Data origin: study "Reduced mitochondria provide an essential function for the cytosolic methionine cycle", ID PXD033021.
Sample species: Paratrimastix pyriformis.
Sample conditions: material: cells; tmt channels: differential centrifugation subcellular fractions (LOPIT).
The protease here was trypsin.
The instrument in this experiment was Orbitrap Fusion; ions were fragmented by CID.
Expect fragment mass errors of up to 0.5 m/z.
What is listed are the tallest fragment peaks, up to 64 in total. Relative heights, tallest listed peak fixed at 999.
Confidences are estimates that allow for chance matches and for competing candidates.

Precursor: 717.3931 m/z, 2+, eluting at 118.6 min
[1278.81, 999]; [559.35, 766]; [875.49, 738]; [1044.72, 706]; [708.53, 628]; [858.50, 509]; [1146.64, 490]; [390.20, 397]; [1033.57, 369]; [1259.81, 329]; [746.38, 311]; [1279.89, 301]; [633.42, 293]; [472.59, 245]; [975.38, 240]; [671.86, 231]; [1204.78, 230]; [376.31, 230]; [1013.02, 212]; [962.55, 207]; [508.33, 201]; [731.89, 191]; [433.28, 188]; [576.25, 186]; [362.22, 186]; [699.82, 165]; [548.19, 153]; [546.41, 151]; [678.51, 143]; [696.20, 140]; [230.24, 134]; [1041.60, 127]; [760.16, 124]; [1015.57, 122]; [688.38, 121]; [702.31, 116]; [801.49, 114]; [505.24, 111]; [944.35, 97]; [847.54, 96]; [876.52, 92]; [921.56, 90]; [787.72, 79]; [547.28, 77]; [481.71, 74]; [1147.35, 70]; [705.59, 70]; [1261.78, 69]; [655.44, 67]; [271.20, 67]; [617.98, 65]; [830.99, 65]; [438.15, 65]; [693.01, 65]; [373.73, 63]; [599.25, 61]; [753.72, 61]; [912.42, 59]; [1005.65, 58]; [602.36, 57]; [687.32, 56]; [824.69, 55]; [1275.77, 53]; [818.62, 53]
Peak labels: 362.22 -> a1, 390.20 -> b1, 472.59 -> y4, 548.19 -> a2, 559.35 -> y5, 576.25 -> b2, 633.42 -> b3, 688.38 -> y6, 708.53 -> precursor-18^2, 746.38 -> b4, 801.49 -> y7, 847.54 -> a5, 858.50 -> y8, 875.49 -> b5, 876.52 -> b5+i, 962.55 -> b6, 1005.65 -> a7, 1015.57 -> b7-18, 1033.57 -> b7, 1044.72 -> y9, 1146.64 -> b8, 1259.81 -> b9
Top hit: (+229.16)-C(+57.02)WGLESALLR
Confidence: 0.99
Other possibilities: none in contention
Modifications: a TMT 6/10/11-plex tag on the N-terminus and carbamidomethylation on C1 | Monoisotopic mass: 1432.7700 Da | Error: +1.2 ppm | Bonds covered: 9 of 9 | Protein: Highly reducing polyketide synthase sdnO (PAPYR_8743, A0ABQ8UFG9) | Location: 1887-1896 | Organism: Paratrimastix pyriformis | Stretches of unproven order: none